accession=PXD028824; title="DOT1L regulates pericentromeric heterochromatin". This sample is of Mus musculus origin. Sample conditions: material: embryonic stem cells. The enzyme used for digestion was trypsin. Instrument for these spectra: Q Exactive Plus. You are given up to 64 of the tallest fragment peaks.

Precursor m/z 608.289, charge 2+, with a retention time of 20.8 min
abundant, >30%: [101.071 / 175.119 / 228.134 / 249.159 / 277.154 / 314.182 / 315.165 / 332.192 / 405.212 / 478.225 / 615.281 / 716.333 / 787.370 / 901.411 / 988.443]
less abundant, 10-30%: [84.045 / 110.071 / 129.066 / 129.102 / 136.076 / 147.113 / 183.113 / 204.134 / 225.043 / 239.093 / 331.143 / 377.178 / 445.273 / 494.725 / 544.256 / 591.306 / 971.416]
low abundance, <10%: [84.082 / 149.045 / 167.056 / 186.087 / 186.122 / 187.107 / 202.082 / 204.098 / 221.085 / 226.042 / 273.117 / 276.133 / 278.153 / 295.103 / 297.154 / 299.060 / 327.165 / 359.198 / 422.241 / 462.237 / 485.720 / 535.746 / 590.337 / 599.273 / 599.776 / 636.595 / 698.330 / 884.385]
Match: GAVSNATHTSDR - confident, 99%
Modifications: none | Monoisotopic mass: 1214.5640 Da | Matched intensity: 54% | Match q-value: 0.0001 | From protein: Breast cancer anti-estrogen resistance protein 1 (Bcar1, Q61140) | Position in protein: 528-539
Peaks accounted for: a2 = 101.071; Imm-H = 110.071; b2 = 129.066; y1 = 175.119; NA internal = 186.087; VS internal = 187.107; SN internal = 202.082; b3 = 228.134; y2-NH3 = 273.117; b4-H2O = 297.154; b4 = 315.165; y3 = 377.178; y4 = 478.225; y9-H2O++ = 485.720; y9++ = 494.725; y10-NH3++ = 535.746; y10++ = 544.256; precursor-NH3++ = 599.776; y5 = 615.281; y6 = 716.333; y7 = 787.370; y8-NH3 = 884.385; y8 = 901.411; y9-NH3 = 971.416; y9 = 988.443